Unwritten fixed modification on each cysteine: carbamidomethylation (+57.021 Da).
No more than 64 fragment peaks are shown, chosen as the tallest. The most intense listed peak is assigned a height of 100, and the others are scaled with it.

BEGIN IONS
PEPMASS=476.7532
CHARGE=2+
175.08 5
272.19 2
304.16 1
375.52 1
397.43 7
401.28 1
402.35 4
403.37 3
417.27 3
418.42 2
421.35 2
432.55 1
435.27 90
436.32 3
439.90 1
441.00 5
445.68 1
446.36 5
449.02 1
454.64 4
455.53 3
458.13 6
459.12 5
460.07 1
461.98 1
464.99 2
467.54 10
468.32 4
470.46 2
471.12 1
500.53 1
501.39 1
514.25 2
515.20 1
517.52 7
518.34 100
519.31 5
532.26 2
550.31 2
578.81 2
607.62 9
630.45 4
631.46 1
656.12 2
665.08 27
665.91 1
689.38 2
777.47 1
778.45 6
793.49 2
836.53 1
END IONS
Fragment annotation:
175.08: y(1)
417.27: y(3)-H2O
435.27: y(3)
436.32: y(3) 13C
467.54: prec-H2O^2
518.34: b(4)
519.31: b(4) 13C
550.31: y(4)
689.38: y(5)-NH3
778.45: b(6)
Ranked matches:
#1 FVRDM(ox)IR | low, 50%
Precursor neutral mass: 951.492 Da

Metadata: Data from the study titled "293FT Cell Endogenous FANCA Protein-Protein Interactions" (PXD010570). Sampled organism(s): Homo sapiens. FANCA protein interactions were mapped in 293FT human embryonic kidney cells by endogenous co-immunoprecipitation with anti-FANCA antibody, with rabbit IgG beads as negative control, to optimise the method and define a non-pancreatic FANCA interactome for comparison with beta cell interactions. Sample details: strain: 293FT; material: cell lysate immunoprecipitate; extract: co-immunoprecipitation, in-gel tryptic digest. Fragment tolerance: 0.5 m/z.